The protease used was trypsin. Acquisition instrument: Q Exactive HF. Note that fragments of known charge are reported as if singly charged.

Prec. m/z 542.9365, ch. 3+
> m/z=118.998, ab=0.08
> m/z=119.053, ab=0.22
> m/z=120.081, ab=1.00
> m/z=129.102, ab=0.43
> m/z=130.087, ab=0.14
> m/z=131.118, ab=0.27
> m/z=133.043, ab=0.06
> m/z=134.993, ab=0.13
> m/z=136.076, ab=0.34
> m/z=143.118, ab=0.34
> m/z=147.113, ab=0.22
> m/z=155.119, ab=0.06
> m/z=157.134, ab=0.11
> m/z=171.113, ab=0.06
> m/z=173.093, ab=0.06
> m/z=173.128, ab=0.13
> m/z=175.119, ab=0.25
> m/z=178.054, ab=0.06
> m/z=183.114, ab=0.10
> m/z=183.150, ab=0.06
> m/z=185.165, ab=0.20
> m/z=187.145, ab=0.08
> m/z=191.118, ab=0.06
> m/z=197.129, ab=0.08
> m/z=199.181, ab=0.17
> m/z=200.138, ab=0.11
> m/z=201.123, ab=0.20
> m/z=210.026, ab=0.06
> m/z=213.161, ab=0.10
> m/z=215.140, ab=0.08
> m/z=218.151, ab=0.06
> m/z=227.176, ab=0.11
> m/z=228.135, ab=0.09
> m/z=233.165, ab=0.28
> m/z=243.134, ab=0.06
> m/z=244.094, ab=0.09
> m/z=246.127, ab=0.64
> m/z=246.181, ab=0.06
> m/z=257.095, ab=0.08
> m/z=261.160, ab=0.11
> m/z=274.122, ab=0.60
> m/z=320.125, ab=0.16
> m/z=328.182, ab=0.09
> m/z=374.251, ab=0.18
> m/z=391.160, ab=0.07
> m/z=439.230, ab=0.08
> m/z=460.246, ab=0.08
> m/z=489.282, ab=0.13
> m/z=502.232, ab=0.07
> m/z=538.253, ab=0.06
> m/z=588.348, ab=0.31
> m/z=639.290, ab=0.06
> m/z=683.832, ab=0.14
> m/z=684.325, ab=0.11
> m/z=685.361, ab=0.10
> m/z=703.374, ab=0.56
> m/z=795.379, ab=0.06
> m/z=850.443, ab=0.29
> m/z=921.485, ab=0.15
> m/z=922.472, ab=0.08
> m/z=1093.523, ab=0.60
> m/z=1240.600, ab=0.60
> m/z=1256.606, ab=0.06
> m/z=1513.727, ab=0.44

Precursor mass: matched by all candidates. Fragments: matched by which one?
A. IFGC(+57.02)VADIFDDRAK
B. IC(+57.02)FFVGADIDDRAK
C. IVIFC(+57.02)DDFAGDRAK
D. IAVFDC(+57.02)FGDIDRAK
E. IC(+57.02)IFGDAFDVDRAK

Answer: E
The b and y ion matches total 7 for A, 7 for B, 6 for C, 6 for D and 12 for E.

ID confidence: 99%
Peak identities: 120.081 is immonium F, 129.102 is y1-18, 130.087 is y1-17, 133.043 is immonium C(cam), 147.113 is y1, 200.138 is y2-18, 201.123 is y2-17, 218.151 is y2, 233.165 is int. IF-28, 244.094 is int. GDA, 246.127 is a2, 261.160 is int. IF, 274.122 is b2, 320.125 is int. FGD, 374.251 is y3, 391.160 is int. FGDA, 489.282 is y4, 588.348 is y5, 685.361 is y6-18, 703.374 is y6, 850.443 is y7, 921.485 is y8, 1093.523 is y10, 1240.600 is y11, 1513.727 is y13